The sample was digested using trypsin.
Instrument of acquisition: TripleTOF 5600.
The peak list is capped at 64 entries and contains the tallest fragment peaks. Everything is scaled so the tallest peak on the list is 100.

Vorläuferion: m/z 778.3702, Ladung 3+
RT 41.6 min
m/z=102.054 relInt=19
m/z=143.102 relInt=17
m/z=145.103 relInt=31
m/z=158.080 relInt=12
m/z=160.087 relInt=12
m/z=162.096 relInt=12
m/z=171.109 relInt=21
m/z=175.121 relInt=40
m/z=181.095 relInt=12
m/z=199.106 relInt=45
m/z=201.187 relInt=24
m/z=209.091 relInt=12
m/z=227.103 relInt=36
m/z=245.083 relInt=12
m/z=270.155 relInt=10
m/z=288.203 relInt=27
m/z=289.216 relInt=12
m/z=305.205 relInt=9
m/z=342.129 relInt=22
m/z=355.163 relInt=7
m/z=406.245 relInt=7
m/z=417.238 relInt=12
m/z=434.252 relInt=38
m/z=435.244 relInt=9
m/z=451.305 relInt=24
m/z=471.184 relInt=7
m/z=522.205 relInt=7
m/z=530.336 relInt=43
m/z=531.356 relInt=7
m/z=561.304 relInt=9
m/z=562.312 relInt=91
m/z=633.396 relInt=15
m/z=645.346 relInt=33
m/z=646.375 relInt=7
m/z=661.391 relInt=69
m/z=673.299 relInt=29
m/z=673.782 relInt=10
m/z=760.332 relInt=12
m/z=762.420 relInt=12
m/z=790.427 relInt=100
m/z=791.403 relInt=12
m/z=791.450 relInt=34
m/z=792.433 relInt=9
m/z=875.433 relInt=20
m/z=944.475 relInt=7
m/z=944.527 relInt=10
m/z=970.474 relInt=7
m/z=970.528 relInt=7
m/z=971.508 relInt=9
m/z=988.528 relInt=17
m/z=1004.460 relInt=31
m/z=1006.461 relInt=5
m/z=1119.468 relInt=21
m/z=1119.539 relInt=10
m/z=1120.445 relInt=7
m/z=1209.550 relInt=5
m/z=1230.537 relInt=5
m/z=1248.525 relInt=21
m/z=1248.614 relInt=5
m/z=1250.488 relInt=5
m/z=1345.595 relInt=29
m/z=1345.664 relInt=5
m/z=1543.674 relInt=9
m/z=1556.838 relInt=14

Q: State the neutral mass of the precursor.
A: 2332.089 Da, found by subtracting 1.00728 from the m/z and multiplying the difference by 3.

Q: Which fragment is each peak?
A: b(4) (790.43), b(2) (562.31), b(3) (661.39), PT internal (199.11), y(4) (530.34), y(1) (175.12), b(1) (434.25), EP internal (227.10), y(5) (645.35), y(8) (1004.46), y(11) (1345.60), y(11)^2+ (673.30), y(2) (288.20), PED internal (342.13), y(9) (1119.47), y(10) (1248.53), imm(E) (102.05), b(6) (988.53), a(3) (633.40), EP-H2O internal (209.09), y(3) (417.24), b(6)-NH3 (971.51), y(13) (1543.67), b(6)-H2O (970.53), y(10)-H2O (1230.54)

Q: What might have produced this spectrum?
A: [iTRAQ8plex]-EQVEPTPEDEDDDIELR (0.99)

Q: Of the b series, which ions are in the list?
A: b1, b2, b3, b4 and b6.

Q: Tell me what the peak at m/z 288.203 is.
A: The peak at m/z 288.203 is assigned to y(2), which represents the last 2 residues (LR), charge 1+.

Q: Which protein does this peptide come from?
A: Retrotransposon-derived protein PEG10 (PEG10, Q86TG7), residues 46 to 62.

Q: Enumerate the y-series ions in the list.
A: y1, y2, y3, y4, y5, y8, y9, y10, y11 and y13.